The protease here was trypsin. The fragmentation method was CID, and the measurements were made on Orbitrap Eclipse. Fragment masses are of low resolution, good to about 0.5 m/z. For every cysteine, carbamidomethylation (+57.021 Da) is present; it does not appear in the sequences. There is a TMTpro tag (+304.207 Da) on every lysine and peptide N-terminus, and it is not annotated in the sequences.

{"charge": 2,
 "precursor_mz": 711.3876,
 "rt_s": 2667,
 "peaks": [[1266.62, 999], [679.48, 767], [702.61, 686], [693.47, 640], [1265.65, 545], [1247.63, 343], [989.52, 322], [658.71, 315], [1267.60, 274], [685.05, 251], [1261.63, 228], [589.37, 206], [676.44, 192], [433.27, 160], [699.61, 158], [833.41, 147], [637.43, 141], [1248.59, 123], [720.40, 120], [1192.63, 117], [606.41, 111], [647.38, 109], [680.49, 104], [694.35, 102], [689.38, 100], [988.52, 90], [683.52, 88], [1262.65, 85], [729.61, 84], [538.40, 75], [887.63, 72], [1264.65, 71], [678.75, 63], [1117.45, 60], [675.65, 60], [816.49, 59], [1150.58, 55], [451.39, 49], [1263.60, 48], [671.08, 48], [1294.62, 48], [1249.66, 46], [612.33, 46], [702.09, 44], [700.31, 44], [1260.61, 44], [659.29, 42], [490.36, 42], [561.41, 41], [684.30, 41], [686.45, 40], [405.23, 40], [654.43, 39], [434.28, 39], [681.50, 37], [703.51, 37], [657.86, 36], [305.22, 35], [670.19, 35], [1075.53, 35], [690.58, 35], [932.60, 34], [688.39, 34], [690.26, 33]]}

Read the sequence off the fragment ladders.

At charge 2+, a precursor m/z of 711.3876 gives a neutral mass of 1420.761 Da.

y series, read from the C-terminus, beginning at water plus a proton (19.018):
y 606.41: +587.39 = a gap (residues unknown)
y 720.40: +113.99 = N
y 833.41: +113.01 = L/I
y 932.60: +99.19 = V
y 989.52: +56.92 = G
Delta (MH+ - last y): 432.25 = Q with the terminal +304.21

The b ions, taken from the N-terminus, build up from a proton (1.007):
b1 433.27: +432.26 = Q with the terminal +304.21
b2 490.36: +57.09 = G
b3 589.37: +99.01 = V
b5 816.49: +227.12 = maybe A + R, or L/I + N, or Q + V; order not shown
b6 887.63: +71.14 = A
b7 988.52: +100.89 = T
b8 1075.53: +87.01 = S
b10 1247.63: +172.10 = maybe A + T, or D + G; order not shown
Delta (MH+ - H2O - last b): 156.13 = R

Combined: QGVLNATS[172.10 Da]R. These steps give only the mass of each gap. L stands for leucine or isoleucine, which have the same mass.

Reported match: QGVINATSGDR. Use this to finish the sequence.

The gap of 172.10 is GD, calculated 172.048.
Peptide mass: 1420.759 Da (calculated).

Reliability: confident, 99%
Fragment matches: y6 (606.41), y7 (720.40), y8 (833.41), y9 (932.60), y10 (989.52), b1 (433.27), b2 (490.36), b3 (589.37), b5 (816.49), b6 (887.63), b7 (988.52), b8 (1075.53), b10 (1247.63), a1 (405.23), a3 (561.41), parent-H2O++ (702.61), b10 iso1 (1248.59)